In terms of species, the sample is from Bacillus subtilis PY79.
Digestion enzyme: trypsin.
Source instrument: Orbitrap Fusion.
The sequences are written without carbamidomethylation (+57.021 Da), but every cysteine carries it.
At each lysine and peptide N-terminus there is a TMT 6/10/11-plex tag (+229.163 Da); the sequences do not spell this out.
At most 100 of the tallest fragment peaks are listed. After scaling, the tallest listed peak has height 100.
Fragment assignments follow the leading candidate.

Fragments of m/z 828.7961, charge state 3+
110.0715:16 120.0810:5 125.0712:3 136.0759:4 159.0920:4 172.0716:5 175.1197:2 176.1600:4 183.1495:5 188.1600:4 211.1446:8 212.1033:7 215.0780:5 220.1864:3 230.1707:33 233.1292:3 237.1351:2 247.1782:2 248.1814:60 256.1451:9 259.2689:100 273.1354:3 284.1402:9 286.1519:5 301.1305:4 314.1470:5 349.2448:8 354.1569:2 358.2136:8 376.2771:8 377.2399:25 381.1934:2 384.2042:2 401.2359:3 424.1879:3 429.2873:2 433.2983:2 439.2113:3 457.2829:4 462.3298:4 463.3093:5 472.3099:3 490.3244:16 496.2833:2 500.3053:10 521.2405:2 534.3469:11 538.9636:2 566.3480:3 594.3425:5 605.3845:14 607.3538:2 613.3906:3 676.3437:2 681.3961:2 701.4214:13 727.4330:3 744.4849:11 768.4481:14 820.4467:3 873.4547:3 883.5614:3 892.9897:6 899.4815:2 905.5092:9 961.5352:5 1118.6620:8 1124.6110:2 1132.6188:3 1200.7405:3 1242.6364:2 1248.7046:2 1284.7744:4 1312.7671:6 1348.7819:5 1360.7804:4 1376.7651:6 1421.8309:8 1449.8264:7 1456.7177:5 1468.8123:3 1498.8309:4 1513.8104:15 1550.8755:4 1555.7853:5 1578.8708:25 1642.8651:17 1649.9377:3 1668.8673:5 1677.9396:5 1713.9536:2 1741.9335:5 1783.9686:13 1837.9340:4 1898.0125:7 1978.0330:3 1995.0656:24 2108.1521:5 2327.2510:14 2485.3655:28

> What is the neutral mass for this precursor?
The value is 2483.366 Da, the product of (m/z − 1.00728) and 3.

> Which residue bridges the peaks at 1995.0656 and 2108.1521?
The interval measures 113.0865 and matches leucine or isoleucine (L/I), residue mass 113.0841.

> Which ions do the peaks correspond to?
y1 at 376.28, y2 at 433.30, y3 at 534.35, y5 at 744.48, y8 at 1118.66, y10 at 1360.78, y13 at 1783.97, y14 at 1898.01, y15 at 1995.07, y16 at 2108.15, b1 at 377.24, b2 at 490.32, b4 at 701.42, b6 at 961.54, b7 at 1124.61, y6-NH3 at 883.56, y15-NH3 at 1978.03, b2-H2O at 472.31, a1 at 349.24, a2 at 462.33, int PYY at 424.19, Imm-F at 120.08, Imm-Y at 136.08, cleaved tag at 230.17

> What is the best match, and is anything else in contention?
FLPNPYYIESMRPLTGK
Confidence: confident, 99%